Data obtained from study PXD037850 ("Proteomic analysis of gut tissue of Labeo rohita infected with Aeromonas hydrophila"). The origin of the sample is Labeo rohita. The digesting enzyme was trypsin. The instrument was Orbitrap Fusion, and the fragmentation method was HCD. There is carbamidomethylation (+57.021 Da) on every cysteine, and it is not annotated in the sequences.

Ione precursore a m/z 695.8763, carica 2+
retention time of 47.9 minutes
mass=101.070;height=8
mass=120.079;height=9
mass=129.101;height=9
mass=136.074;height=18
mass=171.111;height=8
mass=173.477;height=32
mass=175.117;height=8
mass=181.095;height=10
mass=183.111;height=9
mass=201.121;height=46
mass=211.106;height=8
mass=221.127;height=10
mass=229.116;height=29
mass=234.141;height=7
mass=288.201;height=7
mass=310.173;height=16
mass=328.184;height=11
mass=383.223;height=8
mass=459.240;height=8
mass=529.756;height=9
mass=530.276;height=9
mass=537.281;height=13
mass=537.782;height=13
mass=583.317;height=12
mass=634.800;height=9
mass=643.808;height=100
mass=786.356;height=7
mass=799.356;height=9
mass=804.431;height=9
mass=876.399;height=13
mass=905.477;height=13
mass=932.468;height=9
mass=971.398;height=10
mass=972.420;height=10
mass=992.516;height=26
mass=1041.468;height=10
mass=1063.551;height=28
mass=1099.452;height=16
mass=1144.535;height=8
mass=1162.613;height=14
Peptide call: EVVASTETLQVSK
Probability correct: 99%
Modified residues: none
Elemental formula: C59H103N15O23
Calculated monoisotopic mass: 1389.7351 Da
Matched intensity: 37%
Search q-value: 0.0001
Neutral mass: 1389.738 Da
Assignments:
mass=101.070;height=8 [imm Q]
mass=120.079;height=9 [unknown]
mass=129.101;height=9 [y1-H2O]
mass=136.074;height=18 [unknown]
mass=171.111;height=8 [unknown]
mass=173.477;height=32 [unknown]
mass=175.117;height=8 [unknown]
mass=181.095;height=10 [unknown]
mass=183.111;height=9 [unknown]
mass=201.121;height=46 [a2]
mass=211.106;height=8 [b2-H2O]
mass=221.127;height=10 [unknown]
mass=229.116;height=29 [b2]
mass=234.141;height=7 [y2]
mass=288.201;height=7 [unknown]
mass=310.173;height=16 [b3-H2O]
mass=328.184;height=11 [b3]
mass=383.223;height=8 [unknown]
mass=459.240;height=8 [unknown]
mass=529.756;height=9 [unknown]
mass=530.276;height=9 [unknown]
mass=537.281;height=13 [unknown]
mass=537.782;height=13 [unknown]
mass=583.317;height=12 [unknown]
mass=634.800;height=9 [unknown]
mass=643.808;height=100 [unknown]
mass=786.356;height=7 [unknown]
mass=799.356;height=9 [unknown]
mass=804.431;height=9 [y7]
mass=876.399;height=13 [unknown]
mass=905.477;height=13 [y8]
mass=932.468;height=9 [unknown]
mass=971.398;height=10 [unknown]
mass=972.420;height=10 [unknown]
mass=992.516;height=26 [y9]
mass=1041.468;height=10 [unknown]
mass=1063.551;height=28 [y10]
mass=1099.452;height=16 [unknown]
mass=1144.535;height=8 [unknown]
mass=1162.613;height=14 [y11]